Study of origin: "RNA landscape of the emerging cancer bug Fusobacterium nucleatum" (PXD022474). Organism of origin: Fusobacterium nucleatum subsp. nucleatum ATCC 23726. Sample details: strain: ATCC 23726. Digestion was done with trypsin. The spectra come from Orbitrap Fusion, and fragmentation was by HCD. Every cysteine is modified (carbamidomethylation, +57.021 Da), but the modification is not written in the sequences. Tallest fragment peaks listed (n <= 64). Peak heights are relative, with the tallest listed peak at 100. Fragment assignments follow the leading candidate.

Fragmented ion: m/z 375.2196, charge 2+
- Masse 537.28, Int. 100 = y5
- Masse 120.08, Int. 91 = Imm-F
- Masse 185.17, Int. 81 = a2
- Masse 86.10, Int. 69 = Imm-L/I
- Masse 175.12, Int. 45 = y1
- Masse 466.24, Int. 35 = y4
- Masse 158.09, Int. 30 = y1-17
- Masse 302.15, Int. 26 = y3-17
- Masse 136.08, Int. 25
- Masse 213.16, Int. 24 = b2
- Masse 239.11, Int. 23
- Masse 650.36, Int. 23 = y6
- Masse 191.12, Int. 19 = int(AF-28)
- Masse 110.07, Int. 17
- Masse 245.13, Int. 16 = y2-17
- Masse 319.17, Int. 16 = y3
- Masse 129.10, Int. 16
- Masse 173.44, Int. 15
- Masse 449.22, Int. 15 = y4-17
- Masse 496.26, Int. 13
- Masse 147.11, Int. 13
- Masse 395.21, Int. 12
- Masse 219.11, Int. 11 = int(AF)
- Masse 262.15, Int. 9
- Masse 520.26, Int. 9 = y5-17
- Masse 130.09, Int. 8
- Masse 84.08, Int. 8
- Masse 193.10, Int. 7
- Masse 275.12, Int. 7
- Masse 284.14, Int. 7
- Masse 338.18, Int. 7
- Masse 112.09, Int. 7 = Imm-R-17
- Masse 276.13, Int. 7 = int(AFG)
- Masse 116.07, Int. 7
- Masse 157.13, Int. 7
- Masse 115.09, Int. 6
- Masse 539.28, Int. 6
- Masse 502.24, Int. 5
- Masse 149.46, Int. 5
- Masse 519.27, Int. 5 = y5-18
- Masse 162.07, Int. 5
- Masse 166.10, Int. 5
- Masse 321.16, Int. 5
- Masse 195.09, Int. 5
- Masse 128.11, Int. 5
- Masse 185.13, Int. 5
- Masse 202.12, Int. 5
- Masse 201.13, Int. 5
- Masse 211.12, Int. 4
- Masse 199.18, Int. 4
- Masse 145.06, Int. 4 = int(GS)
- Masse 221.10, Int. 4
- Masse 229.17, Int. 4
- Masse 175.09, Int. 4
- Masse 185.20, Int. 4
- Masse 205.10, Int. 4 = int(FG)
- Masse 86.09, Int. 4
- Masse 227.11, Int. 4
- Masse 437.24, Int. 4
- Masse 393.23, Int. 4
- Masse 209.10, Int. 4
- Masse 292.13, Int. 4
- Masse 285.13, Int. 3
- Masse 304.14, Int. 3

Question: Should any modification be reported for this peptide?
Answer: None to report.

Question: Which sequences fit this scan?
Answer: VLAFGSR (99%)

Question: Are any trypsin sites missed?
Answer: No site was missed.

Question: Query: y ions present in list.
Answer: y1, y3, y4, y5 and y6.